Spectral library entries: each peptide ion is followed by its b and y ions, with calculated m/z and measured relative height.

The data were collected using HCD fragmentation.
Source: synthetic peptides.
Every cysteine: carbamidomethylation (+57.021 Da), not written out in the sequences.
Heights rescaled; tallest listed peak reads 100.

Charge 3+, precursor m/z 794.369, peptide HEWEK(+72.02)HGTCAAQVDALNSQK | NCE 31
- 138.09 | 9 y2(2+)
- 147.11 | 83 y1
- 267.11 | 100 b2
- 275.17 | 39 y2
- 362.20 | 30 y3
- 437.74 | 9 y8(2+)
- 453.19 | 10 b3
- 460.21 | 54 b6(2+)
- 476.25 | 28 y4
- 488.72 | 15 b7(2+)
- 589.33 | 7 y5
- 654.77 | 46 b10(2+)
- 660.37 | 29 y6
- 775.39 | 84 y7
- 803.86 | 6 b13(2+)
- 874.46 | 34 y8
- 919.41 | 5 b6
- 976.43 | 5 b7
- 1002.52 | 42 y9
- 1058.00 | 10 y18(2+)
- 1073.56 | 4 y10
- 1077.47 | 11 b8
- 1144.60 | 23 y11
- 1462.70 | 10 y14

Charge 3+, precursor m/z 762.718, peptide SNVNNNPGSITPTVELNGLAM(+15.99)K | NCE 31
- 147.11 | 4 y1
- 202.08 | 4 b2
- 294.15 | 2 y2
- 365.19 | 1 y3
- 415.19 | 1 b4
- 478.27 | 1 y4
- 529.24 | 3 b5
- 535.29 | 1 y5
- 594.82 | 2 y11(2+)
- 643.28 | 2 b6
- 645.34 | 1 y12(2+)
- 649.33 | 2 y6
- 740.33 | 1 b7
- 762.42 | 100 y7
- 884.39 | 2 b9
- 891.46 | 3 y8
- 936.48 | 1 y18(2+)
- 990.53 | 2 y9
- 1091.58 | 1 y10
- 1098.52 | 3 b11
- 1188.63 | 3 y11
- 1289.68 | 1 y12
- 1402.76 | 1 y13
- 1643.87 | 1 y16

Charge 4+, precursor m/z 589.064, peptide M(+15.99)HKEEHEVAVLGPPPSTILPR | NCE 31
- 175.12 | 12 y1
- 249.67 | 1 y4(2+)
- 272.17 | 13 y2
- 385.26 | 18 y3
- 392.24 | 20 y7(2+)
- 440.77 | 100 y8(2+)
- 498.34 | 11 y4
- 518.73 | 2 b8(2+)
- 599.39 | 9 y5
- 603.78 | 10 b10(2+)
- 660.32 | 2 b11(2+)
- 686.42 | 27 y6
- 690.38 | 1 y19(3+)
- 737.36 | 39 b13(2+)
- 783.47 | 62 y7
- 880.53 | 7 y8
- 906.50 | 1 y17(2+)

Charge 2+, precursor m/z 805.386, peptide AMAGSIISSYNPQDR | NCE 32
- 175.12 | 94 y1
- 203.08 | 14 b2
- 274.12 | 18 b3
- 290.15 | 1 y2
- 331.14 | 6 b4
- 418.18 | 7 b5
- 515.26 | 36 y4
- 531.26 | 21 b6
- 629.30 | 19 y5
- 792.36 | 33 y6
- 879.40 | 41 y7
- 966.43 | 90 y8
- 1079.51 | 100 y9
- 1192.60 | 20 y10
- 1279.63 | 4 y11
- 1336.65 | 15 y12
- 1407.69 | 4 y13

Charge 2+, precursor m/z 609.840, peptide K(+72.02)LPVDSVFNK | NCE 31
- 147.11 | 6 y1
- 261.16 | 9 y2
- 314.21 | 26 b2
- 408.22 | 20 y3
- 411.26 | 2 b3
- 453.24 | 38 y8(2+)
- 507.29 | 5 y4
- 509.78 | 3 y9(2+)
- 510.33 | 1 b4
- 594.32 | 9 y5
- 709.35 | 18 y6
- 712.39 | 1 b6
- 808.42 | 6 y7
- 811.46 | 1 b7
- 905.47 | 100 y8
- 1018.56 | 2 y9

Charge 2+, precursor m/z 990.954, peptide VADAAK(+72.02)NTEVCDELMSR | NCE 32
- 171.11 | 19 b2
- 175.12 | 58 y1
- 262.15 | 26 y2
- 286.14 | 100 b3
- 357.18 | 23 b4
- 393.19 | 13 y3
- 428.21 | 25 b5
- 506.28 | 16 y4
- 628.33 | 6 b6
- 635.32 | 24 y5
- 742.37 | 1 b7
- 750.35 | 9 y6
- 843.42 | 6 b8
- 1071.53 | 1 b10
- 1138.49 | 3 y9
- 1353.58 | 4 y11

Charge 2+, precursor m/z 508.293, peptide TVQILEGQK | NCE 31
- 147.11 | 17 y1
- 201.12 | 100 b2
- 275.17 | 1 y2
- 287.66 | 1 y5(2+)
- 329.18 | 11 b3
- 332.19 | 9 y3
- 408.23 | 55 y7(2+)
- 461.24 | 9 y4
- 574.32 | 11 y5
- 687.40 | 15 y6
- 741.41 | 1 b7
- 815.46 | 99 y7
- 914.53 | 1 y8